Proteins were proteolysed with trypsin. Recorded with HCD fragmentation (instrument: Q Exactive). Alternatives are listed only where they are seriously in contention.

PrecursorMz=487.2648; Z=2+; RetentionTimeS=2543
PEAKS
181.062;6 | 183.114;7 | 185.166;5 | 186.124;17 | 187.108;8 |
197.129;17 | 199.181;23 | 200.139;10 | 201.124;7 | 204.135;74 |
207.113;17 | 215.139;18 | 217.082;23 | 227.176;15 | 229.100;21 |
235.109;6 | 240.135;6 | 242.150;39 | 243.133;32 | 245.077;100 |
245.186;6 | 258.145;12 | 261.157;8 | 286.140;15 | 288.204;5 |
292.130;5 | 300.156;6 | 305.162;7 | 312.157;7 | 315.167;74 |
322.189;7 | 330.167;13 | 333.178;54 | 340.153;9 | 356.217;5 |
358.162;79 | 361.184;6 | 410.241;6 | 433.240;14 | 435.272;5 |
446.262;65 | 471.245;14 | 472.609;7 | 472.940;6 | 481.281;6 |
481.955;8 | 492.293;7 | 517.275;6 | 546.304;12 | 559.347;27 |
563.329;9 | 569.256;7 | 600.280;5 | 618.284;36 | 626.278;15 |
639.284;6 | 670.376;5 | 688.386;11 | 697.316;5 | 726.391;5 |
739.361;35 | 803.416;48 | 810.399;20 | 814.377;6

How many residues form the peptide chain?
Residues: 9.

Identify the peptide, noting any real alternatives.
GIDEILEGK
Assignment confidence: confident
Could also be: -

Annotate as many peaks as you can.
186.12: y2-H2O
187.11: y2-NH3
204.14: y2
258.15: a3
286.14: b3
300.16: internal LEG
315.17: y3-H2O
333.18: y3
340.15: internal IDE-H2O
356.22: internal EIL
358.16: internal IDE
446.26: y4
471.25: internal IDEI
559.35: y5
670.38: y6-H2O
688.39: y6
803.42: y7

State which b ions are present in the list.
b3.

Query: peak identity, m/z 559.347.
The peak at m/z 559.347 is y5: the last 5 residues (ILEGK), charge 1+.